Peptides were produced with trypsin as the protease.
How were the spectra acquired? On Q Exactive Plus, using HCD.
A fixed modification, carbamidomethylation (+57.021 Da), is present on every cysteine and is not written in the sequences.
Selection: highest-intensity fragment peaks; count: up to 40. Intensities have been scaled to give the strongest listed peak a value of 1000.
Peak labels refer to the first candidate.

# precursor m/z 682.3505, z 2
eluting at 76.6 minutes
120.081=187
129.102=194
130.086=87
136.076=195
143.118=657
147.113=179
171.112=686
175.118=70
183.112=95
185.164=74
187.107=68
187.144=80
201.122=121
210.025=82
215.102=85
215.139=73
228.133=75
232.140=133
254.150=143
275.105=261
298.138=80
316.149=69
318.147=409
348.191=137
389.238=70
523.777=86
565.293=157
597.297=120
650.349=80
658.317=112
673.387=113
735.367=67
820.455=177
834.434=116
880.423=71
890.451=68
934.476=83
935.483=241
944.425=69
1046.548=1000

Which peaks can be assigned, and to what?
147.113 y1 | 389.238 y3 | 673.387 y6 | 820.455 y7 | 1046.548 y9 | 523.777 y9^2+ | 597.297 y10^2+ | 171.112 b2 | 318.147 b3 | 129.102 y1-H2O | 130.086 y1-NH3 | 565.293 y10-CH4SO^2+ | 254.150 b3-CH4SO | 143.118 a2 | 650.349 prec-CH4SO^2+ | 228.133 int. NI | 658.317 int. PEFGNI | 120.081 F immonium

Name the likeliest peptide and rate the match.
AVM(+15.99)PEFGNILEK
P(correct): 99%

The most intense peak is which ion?
m/z 1046.548 is due to y9, that is, the last 9 residues (PEFGNILEK), charge 1+.